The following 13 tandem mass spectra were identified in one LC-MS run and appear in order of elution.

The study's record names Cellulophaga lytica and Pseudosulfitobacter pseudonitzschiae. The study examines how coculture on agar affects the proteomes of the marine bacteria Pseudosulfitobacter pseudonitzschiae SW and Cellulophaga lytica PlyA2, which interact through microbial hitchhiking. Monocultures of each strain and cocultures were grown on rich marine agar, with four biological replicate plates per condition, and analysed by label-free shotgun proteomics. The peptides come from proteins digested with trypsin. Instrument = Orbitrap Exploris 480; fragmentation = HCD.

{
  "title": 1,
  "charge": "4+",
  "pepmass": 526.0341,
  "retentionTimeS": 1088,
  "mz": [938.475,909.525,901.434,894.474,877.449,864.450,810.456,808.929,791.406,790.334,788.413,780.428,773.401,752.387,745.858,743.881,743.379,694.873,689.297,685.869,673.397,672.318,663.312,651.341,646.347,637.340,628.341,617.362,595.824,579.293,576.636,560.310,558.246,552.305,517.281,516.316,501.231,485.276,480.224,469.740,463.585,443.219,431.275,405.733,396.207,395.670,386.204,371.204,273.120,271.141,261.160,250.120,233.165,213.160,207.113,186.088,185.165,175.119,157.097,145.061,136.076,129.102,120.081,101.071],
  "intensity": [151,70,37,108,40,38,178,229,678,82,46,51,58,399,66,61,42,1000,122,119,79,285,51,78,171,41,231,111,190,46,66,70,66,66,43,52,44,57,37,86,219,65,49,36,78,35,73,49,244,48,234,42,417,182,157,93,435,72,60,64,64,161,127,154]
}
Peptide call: VLSGQIDPTSGHVHLEAGKR, almost certain
Peaks accounted for:
y1	175.119
y4	431.275
y5	560.310
y6	673.397
y7	810.456
y7^2	405.733
y8	909.525
y10^2	552.305
y11^2	595.824
y13^2	694.873
y13^3	463.585
y14^2	752.387
y15^2	808.929
b2	213.160
b5	485.276
y13-H2O^2	685.869
y14-H2O^2	743.379
y14-NH3^2	743.881
y16-NH3^2	864.450
a2	185.165
internal SG	145.061
internal GQ	186.088
internal SGQ	273.120
internal LSGQ	386.204
internal PTSGH	480.224
internal PTSGHV	579.293
immonium Q	101.071
Likely interfering peptide: GVNYTAGLQK, 2+, precursor 525.78. Ions: b2 157.097, b3 271.141, y5 516.316, y6 617.362, b7 663.312, y7 780.428, y8 894.474

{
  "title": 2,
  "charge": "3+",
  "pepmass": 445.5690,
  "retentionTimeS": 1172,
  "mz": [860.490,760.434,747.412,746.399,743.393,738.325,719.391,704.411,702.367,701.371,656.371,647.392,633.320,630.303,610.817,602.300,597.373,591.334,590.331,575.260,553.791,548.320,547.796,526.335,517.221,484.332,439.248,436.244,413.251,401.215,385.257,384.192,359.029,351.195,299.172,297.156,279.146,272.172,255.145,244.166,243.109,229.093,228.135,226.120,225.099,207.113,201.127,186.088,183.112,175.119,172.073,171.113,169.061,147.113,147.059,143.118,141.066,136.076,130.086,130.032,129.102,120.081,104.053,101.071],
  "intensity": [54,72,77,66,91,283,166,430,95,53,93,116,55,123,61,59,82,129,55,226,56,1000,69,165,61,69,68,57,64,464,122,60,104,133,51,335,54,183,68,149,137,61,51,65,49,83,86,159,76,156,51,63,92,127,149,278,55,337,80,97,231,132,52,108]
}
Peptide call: GKLNIAYC[+71.0371]PER, highly likely
Peaks accounted for:
y1	175.119
y3	401.215
y4	575.260
y5	738.325
b4	413.251
b5	526.335
b6	597.373
b7	760.434
y3-NH3	384.192
a4	385.257
internal NIA	299.172
immonium Y	136.076

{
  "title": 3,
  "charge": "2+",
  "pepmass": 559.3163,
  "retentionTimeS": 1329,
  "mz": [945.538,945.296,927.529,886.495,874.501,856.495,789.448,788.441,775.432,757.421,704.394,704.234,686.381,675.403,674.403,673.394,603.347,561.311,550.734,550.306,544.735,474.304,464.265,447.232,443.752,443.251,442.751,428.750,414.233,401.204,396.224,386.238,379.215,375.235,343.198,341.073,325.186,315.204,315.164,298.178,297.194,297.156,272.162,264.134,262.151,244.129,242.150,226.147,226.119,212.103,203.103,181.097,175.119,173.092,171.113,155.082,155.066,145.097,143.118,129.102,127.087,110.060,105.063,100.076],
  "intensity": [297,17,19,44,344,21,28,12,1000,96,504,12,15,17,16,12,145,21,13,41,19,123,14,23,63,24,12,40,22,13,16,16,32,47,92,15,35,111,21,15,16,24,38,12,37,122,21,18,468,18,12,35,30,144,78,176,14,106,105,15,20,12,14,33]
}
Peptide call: ATAVATEVLSR, almost certain
Peaks accounted for:
y1	175.119
y2	262.151
y3	375.235
y4	474.304
y5	603.347
y6	704.394
y7	775.432
y8	874.501
y9	945.538
b2	173.092
b3	244.129
b4	343.198
b5	414.233
y6-H2O	686.381
y7-H2O	757.421
y7-H2O^2	379.215
y8-H2O	856.495
y8-H2O^2	428.750
y9-H2O	927.529
y9-H2O^2	464.265
b2-H2O	155.082
b3-H2O	226.119
b4-H2O	325.186
b5-H2O	396.224
a2	145.097
a4	315.204
a5	386.238
precursor-H2O^2	550.306
internal AV-CO	143.118
internal AV	171.113
internal AVA	242.150
internal TAV	272.162
internal VATE	401.204
internal TEVL	443.251

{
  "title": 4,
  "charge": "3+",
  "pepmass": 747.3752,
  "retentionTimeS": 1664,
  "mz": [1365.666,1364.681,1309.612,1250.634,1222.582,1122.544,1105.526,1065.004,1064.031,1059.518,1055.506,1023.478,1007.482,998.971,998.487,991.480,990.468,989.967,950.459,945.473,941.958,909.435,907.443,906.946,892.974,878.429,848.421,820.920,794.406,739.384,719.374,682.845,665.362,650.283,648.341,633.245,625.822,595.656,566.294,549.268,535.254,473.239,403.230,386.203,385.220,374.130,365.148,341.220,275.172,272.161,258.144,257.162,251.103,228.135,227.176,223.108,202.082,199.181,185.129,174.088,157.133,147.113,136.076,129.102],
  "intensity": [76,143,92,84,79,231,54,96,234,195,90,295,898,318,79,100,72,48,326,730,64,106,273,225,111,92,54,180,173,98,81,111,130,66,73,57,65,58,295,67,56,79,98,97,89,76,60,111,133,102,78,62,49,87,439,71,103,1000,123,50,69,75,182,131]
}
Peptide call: ILNSGDYLNKVNDEVYQQK, highly likely
Peaks accounted for:
y1	147.113
y2	275.172
y3	403.230
y4	566.294
y5	665.362
y6	794.406
y7	909.435
y8	1023.478
y9	1122.544
y10	1250.634
y10^2	625.822
y11	1364.681
y11^2	682.845
y12^2	739.384
y13^2	820.920
y14^2	878.429
y15^2	906.946
y16^2	950.459
y17^2	1007.482
y18^2	1064.031
b2	227.176
b3	341.220
y1-H2O	129.102
y2-H2O	257.162
y2-NH3	258.144
y3-H2O	385.220
y3-NH3	386.203
y4-NH3	549.268
y5-NH3	648.341
y9-NH3	1105.526
y17-NH3^2	998.971
y18-NH3^2	1055.506
a2	199.181
internal NS-CO	174.088
internal NS	202.082
internal LN	228.135
internal NSGD	374.130
immonium Y	136.076
y15^2 13C	907.443
Likely interfering peptide: LASYNPEALQEMK, 2+, precursor 747.37. Ions: b2 185.129, b3 272.161, y4 535.254, y6 719.374, y7 848.421, y8 945.473, y9 1059.518, y10 1222.582, y11 1309.612

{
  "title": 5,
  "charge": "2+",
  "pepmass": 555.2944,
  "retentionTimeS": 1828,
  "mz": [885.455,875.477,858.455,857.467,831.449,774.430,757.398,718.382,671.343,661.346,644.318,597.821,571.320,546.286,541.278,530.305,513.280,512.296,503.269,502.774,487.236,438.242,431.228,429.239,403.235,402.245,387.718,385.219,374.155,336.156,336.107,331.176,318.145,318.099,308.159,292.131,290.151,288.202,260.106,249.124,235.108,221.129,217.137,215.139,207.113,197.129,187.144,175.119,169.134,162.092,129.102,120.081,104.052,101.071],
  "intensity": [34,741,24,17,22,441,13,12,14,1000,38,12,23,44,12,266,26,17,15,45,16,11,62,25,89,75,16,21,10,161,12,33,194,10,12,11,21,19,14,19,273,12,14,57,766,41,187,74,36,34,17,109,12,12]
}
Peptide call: SFTIMQNIR, almost certain
Peaks accounted for:
y1	175.119
y2	288.202
y3	402.245
y4	530.305
y5	661.346
y5^2	331.176
y6	774.430
y6^2	387.718
y7	875.477
y7^2	438.242
b2	235.108
b3	336.156
y3-NH3	385.219
y4-H2O	512.296
y4-NH3	513.280
y5-NH3	644.318
y6-NH3	757.398
y7-H2O	857.467
y7-NH3	858.455
y7-H2O^2	429.239
y8-H2O^2	502.774
b3-H2O	318.145
b4-H2O	431.228
a2	207.113
a3	308.159
precursor-H2O^2	546.286
internal TI-CO	187.144
internal TI-H2O	197.129
internal TI	215.139
internal FT-CO	221.129
internal FT	249.124
internal MQ	260.106
internal IMQN	487.236
immonium Q	101.071
immonium M	104.052
immonium F	120.081

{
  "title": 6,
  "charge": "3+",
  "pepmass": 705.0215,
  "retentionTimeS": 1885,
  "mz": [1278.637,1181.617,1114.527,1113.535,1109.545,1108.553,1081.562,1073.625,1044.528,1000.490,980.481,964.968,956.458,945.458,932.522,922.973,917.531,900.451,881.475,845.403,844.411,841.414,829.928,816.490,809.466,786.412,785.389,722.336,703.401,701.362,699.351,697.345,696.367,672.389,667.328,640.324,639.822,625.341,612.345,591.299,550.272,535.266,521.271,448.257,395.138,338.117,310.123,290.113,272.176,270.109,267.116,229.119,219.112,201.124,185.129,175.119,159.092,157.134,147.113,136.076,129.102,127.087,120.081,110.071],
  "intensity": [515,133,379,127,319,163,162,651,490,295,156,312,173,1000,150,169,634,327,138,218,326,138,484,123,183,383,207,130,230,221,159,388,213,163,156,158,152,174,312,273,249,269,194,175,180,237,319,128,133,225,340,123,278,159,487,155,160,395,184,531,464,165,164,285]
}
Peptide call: IAETEKYPHVTFFFNGGR, almost certain
Peaks accounted for:
y1	175.119
y5	550.272
y6	697.345
y7	844.411
y8	945.458
y9	1044.528
y10^2	591.299
y11	1278.637
y11^2	639.822
y15^2	900.451
y16^2	964.968
y17^2	1000.490
y17^3	667.328
b2	185.129
b9^2	535.266
y14-NH3^2	841.414
y16-NH3^2	956.458
a2	157.134
precursor-NH3^3	699.351
internal VT	201.124
immonium H	110.071
immonium F	120.081
immonium Y	136.076
y11^2 13C	640.324

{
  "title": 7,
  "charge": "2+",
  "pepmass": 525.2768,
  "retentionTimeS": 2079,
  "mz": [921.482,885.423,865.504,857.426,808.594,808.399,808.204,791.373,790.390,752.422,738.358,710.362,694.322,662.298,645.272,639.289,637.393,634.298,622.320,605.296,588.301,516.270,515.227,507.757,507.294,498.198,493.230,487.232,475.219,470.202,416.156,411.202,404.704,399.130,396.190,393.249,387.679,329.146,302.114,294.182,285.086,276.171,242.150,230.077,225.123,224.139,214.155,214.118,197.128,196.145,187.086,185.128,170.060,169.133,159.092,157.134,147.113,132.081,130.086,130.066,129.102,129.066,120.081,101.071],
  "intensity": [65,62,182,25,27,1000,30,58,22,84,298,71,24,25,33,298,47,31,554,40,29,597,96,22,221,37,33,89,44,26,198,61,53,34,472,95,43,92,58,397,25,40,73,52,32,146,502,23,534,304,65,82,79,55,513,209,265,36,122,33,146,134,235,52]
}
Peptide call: QIWDNVFK, almost certain
Peaks accounted for:
y1	147.113
y2	294.182
y3	393.249
y4	507.294
y5	622.320
y6	808.399
y6^2	404.704
y7	921.482
b2	242.150
y1-H2O	129.102
y1-NH3	130.086
y2-H2O	276.171
y5-NH3	605.296
y6-H2O	790.390
y6-NH3	791.373
y6-NH3^2	396.190
b2-H2O	224.139
b2-NH3	225.123
b3-NH3	411.202
b5-H2O	639.289
b6-H2O	738.358
b7-H2O	885.423
a1	101.071
a2	214.155
precursor-H2O^2	516.270
internal NV	214.118
internal DN	230.077
internal WD	302.114
internal DNV	329.146
internal WDN	416.156
internal WDNV	515.227
immonium F	120.081
immonium W	159.092

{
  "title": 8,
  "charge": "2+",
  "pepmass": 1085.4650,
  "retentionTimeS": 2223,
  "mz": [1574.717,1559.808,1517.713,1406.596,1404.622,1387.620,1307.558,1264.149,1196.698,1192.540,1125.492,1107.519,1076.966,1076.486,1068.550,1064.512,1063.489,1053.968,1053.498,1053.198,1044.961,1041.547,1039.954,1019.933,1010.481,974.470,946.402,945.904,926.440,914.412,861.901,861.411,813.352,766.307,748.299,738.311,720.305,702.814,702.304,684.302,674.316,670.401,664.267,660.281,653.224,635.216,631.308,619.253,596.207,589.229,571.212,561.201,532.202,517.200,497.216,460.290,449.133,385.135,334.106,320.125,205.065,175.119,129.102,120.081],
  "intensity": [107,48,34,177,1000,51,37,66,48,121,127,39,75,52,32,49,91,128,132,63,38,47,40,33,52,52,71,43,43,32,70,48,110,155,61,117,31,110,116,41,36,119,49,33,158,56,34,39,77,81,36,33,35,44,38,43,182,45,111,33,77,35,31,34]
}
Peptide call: M[Oxidation]GEDFGIPDEHIRFDDFGG, almost certain
Peaks accounted for:
y7	813.352
y8	926.440
y9	1063.489
y10	1192.540
y11	1307.558
y12	1404.622
y12^2	702.814
y13	1517.713
y14	1574.717
y15^2	861.411
b2	205.065
b3	334.106
b4	449.133
b5	596.207
b6	653.224
b7	766.307
b16^2	945.904
b4-CH4SO	385.135
b5-CH4SO	532.202
b6-CH4SO	589.229
b6-H2O	635.216
b7-H2O	748.299
a7	738.311
precursor-NH3^2	1076.966
internal DFG	320.125
immonium F	120.081
b16^2 13C	946.402

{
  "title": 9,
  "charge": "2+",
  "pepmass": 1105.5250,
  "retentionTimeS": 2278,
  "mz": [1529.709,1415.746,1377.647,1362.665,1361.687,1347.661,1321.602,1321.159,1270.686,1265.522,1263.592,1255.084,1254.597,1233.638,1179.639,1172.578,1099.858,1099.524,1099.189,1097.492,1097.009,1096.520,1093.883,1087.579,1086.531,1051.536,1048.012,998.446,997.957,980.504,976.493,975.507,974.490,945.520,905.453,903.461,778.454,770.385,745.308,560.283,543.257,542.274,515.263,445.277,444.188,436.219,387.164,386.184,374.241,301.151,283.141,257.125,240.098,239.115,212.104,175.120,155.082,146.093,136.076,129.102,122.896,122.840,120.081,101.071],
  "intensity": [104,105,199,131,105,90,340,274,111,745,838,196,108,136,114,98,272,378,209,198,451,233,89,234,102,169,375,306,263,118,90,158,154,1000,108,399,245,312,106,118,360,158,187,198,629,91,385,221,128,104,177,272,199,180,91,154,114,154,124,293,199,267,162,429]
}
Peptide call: DRDQVFSNMGDGPLMSLATR, highly likely
Peaks accounted for:
y1	175.120
y9	945.520
y13	1362.665
y19^2	1048.012
b3	387.164
b11	1265.522
precursor-H2O^2	1096.520
precursor-NH3^2	1097.009
immonium Q	101.071
immonium F	120.081

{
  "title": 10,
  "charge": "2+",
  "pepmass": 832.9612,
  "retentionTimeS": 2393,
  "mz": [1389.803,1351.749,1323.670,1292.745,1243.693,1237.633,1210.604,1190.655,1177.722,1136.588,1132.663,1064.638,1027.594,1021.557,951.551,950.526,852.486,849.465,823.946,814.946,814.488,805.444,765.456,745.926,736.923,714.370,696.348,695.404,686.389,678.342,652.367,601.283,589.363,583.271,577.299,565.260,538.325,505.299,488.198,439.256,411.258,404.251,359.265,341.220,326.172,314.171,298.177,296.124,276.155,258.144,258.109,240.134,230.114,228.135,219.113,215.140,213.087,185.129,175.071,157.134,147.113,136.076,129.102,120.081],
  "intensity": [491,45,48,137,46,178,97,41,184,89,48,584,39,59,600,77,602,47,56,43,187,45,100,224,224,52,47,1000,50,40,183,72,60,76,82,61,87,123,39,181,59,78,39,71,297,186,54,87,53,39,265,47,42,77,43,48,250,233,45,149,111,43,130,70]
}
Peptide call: SSTPDILVSIFTKEK, almost certain
Peaks accounted for:
y1	147.113
y2	276.155
y3	404.251
y4	505.299
y5	652.367
y6	765.456
y7	852.486
y8	951.551
y9	1064.638
y10	1177.722
y10^2	589.363
y11	1292.745
y12	1389.803
y12^2	695.404
y13^2	745.926
b2	175.071
b5	488.198
b6	601.283
b7	714.370
y1-H2O	129.102
y2-H2O	258.144
y13-H2O^2	736.923
b3-H2O	258.109
b6-H2O	583.271
precursor-H2O^2	823.946
internal PD	213.087
internal PDI	326.172
internal PDIL	439.256
internal PDILV	538.325
immonium F	120.081

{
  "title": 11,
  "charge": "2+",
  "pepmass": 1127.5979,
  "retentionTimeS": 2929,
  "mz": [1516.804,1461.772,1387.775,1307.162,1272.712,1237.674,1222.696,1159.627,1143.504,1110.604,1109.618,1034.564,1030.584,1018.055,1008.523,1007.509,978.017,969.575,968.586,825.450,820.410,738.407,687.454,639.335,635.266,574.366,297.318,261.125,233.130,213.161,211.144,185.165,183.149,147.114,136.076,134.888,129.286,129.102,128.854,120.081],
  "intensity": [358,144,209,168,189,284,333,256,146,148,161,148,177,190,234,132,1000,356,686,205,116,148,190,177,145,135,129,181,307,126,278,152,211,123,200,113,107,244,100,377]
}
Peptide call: GELPLEVEDLEDEVLGLKTR, highly likely
Peaks accounted for:
y5	574.366
y6	687.454
y9	1030.584
y10	1159.627
y11	1272.712
y13	1516.804
y17^2	978.017
y18^2	1034.564
b6	639.335
b7	738.407

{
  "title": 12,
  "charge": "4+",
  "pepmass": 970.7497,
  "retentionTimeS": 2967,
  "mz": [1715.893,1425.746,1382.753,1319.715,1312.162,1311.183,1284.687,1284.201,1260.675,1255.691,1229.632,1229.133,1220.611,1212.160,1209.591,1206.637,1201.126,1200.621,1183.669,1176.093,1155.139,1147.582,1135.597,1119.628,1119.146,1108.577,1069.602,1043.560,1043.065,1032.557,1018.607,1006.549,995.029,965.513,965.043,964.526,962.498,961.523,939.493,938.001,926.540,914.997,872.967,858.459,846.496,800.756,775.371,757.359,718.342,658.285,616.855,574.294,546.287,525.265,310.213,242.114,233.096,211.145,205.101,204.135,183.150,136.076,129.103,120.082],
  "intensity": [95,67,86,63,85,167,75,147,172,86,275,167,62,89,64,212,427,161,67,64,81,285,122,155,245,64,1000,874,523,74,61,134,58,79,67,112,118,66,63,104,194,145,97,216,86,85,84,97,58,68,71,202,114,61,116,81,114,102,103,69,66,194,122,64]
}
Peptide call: MGFKVGLLDADIYGPSMPIMFDVAQEKPLAVNIDGK, highly likely
Peaks accounted for:
y2	204.135
y5	546.287
y9	926.540
y11	1183.669
y13	1382.753
y17^2	938.001
y19^2	1043.065
y20^2	1108.577
y22^2	1200.621
y22^3	800.756
y23^2	1229.133
b8	846.496
b9	961.523
b10	1032.557
b11	1147.582
b11^2	574.294
b12	1260.675
y1-H2O	129.103
y23-NH3^2	1220.611
b32-H2O^2	1715.893
internal GPS	242.114
immonium F	120.082
immonium Y	136.076
y19^2 13C	1043.560
y22^2 13C	1201.126
y23^2 13C	1229.632

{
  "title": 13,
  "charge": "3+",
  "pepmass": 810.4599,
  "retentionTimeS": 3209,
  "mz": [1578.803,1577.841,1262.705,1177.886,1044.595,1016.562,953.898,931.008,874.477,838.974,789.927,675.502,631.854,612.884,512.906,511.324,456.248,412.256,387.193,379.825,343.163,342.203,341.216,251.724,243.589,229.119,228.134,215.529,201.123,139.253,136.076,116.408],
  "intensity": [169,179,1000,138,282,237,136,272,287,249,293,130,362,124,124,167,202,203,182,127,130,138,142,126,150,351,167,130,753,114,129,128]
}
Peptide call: DIIGGILAVTDVPTTAEFLDKIK, highly likely
Peaks accounted for:
y11	1262.705
y11^2	631.854
y14	1577.841
y15^2	838.974
y16^2	874.477
y17^2	931.008
y20^2	1044.595
b2	229.119
b3	342.203
b5	456.248
a2	201.123
internal IGG	228.134